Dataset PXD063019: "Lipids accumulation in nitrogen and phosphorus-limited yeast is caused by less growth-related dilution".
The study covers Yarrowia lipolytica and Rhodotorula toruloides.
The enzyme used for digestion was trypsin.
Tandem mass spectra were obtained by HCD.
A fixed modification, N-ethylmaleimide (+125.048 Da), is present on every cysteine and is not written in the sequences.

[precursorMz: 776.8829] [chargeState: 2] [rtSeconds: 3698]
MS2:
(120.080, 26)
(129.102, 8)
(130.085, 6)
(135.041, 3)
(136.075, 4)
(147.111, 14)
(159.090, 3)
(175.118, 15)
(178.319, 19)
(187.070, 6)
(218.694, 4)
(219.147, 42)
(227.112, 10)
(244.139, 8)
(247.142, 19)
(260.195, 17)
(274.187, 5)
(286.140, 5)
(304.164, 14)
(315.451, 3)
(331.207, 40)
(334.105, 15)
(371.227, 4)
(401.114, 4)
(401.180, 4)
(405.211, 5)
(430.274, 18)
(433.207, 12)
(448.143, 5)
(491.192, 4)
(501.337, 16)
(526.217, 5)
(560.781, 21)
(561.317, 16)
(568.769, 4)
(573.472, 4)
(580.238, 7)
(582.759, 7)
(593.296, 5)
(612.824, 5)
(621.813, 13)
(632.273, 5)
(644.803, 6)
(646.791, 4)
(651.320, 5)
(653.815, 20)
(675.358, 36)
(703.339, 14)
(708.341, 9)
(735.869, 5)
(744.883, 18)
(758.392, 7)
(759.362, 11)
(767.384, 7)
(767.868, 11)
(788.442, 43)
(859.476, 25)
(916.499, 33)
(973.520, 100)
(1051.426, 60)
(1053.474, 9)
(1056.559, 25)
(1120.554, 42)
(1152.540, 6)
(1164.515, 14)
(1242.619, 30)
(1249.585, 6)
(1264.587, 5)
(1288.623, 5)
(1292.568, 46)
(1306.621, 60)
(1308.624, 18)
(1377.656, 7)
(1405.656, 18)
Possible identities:
1. FVGEM(+15.99)GGALNMVGVR, almost certain, 99%
Theoretical neutral mass: 1551.7538 Da
Cleavages seen: 14 of 14
Order not fixed by the main ion series: none
Labelled peaks: 120.080 Imm-F, 175.118 y1, 187.070 int. GE, 219.147 a2, 247.142 b2, 274.187 y2, 286.140 int. VGE, 304.164 b3, 331.207 y3, 334.105 int. GEM(+15.99), 405.211 a4, 430.274 y4, 433.207 b4, 560.781 y11^2+, 561.317 y5, 580.238 b5, 621.813 y13-64^2+, 644.803 y13-18^2+, 653.815 y13^2+, 675.358 y6, 703.339 y14^2+, 744.883 p-64^2+, 767.868 p-18^2+, 788.442 y7, 859.476 y8, 916.499 y9, 973.520 y10, 1056.559 y11-64, 1120.554 y11, 1242.619 y13-64, 1249.585 y12, 1288.623 y13-18, 1306.621 y13